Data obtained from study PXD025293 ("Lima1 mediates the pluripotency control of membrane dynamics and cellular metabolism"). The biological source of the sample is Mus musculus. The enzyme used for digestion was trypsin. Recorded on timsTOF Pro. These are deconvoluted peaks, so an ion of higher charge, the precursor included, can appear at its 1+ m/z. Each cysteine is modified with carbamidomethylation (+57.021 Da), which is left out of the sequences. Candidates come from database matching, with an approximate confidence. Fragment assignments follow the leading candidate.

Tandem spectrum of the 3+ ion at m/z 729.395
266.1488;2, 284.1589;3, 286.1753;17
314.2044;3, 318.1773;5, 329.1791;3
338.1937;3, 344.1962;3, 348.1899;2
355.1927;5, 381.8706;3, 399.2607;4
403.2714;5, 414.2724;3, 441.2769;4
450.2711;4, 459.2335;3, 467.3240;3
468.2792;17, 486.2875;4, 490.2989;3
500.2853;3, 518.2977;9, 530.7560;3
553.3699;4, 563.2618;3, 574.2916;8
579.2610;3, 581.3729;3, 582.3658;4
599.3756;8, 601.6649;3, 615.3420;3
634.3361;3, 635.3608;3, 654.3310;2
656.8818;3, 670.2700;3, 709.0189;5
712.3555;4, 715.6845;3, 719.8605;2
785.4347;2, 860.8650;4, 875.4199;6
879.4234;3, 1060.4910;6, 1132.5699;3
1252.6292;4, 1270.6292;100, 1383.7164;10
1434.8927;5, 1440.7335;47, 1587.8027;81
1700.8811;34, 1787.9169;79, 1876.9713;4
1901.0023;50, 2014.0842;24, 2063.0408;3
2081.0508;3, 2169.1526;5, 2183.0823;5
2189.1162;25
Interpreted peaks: 574.2916 = y5; 1060.4910 = y8; 530.7560 = y8^2; 1270.6292 = y10; 1383.7164 = y11; 1440.7335 = y12; 1587.8027 = y13; 1700.8811 = y14; 1787.9169 = y15; 1901.0023 = y16; 634.3361 = y16^3; 2014.0842 = y17; 286.1753 = b3; 399.2607 = b4; 486.2875 = b5; 599.3756 = b6; 1252.6292 = y10-H2O; 712.3555 = y12-NH3^2; 468.2792 = b5-H2O; 314.2044 = LLS internal; 348.1899 = SLF internal
Peptide candidates:
1) TALLSLFGIPLWYHSQSPR [99%]
PTMs: none | Elemental formula: C104H156N26O26 | Theoretical neutral mass: 2185.1684 Da | Bond coverage: 10 of 18 | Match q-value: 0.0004 | Order not shown by the fragments: T1-A2, P10-L11, W12-H14, S15-R19